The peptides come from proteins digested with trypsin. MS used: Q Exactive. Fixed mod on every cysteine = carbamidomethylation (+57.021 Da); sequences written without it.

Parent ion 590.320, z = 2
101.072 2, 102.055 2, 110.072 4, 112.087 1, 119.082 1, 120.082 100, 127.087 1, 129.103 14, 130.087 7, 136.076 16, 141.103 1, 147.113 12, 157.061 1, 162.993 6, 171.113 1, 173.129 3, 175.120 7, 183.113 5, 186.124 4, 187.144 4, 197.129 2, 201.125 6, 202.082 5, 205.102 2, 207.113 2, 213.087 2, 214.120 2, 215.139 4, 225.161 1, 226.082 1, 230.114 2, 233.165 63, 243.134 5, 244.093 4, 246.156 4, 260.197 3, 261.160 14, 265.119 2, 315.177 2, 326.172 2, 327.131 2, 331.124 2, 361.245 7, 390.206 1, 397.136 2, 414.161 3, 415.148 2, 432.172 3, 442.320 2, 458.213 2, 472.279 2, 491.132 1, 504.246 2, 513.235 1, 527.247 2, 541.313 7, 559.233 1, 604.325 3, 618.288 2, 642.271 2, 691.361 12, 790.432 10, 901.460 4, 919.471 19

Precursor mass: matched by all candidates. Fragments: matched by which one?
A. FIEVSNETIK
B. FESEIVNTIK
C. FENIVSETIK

The answer is A, FIEVSNETIK.

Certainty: 99%
Peak annotations:
* 102.055 = imm. E
* 120.082 = imm. F
* 129.103 = y1-H2O
* 130.087 = y1-NH3
* 147.113 = y1
* 187.144 = int. TI-CO
* 197.129 = int. TI-H2O
* 202.082 = int. SN
* 215.139 = int. TI
* 226.082 = int. NE-H2O
* 233.165 = a2
* 243.134 = int. IE
* 244.093 = int. NE
* 260.197 = y2
* 261.160 = b2
* 331.124 = int. SNE
* 361.245 = y3
* 390.206 = b3
* 432.172 = int. SNET
* 472.279 = y4-H2O
* 691.361 = y6
* 790.432 = y7
* 901.460 = y8-H2O
* 919.471 = y8